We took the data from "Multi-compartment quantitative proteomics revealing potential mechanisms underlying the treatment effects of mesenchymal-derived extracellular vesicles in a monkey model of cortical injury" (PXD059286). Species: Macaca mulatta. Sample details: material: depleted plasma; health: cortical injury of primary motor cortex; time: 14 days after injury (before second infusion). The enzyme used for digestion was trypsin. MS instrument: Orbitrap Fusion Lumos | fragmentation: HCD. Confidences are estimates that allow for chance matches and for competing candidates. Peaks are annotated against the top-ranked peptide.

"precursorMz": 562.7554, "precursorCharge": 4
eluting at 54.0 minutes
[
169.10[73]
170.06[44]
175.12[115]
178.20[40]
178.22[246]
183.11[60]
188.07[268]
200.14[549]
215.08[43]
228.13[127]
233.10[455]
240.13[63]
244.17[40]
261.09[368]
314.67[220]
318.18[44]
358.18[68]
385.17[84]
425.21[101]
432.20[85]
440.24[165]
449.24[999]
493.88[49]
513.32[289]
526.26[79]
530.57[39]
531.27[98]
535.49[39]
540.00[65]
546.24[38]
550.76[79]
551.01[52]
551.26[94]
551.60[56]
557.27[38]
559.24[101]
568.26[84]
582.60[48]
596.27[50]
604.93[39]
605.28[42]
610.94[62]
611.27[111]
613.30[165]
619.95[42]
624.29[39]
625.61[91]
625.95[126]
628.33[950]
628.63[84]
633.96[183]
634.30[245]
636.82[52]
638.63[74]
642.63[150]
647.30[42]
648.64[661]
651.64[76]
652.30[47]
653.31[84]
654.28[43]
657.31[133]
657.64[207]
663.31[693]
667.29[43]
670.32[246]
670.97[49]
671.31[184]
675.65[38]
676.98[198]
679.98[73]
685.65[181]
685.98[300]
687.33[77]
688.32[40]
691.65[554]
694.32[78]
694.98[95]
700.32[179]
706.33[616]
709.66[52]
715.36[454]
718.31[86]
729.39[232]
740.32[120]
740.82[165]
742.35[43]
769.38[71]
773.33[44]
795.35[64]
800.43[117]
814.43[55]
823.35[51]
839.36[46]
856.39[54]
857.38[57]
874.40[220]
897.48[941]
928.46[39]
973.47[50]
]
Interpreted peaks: no ion series assigned
Matches: unidentified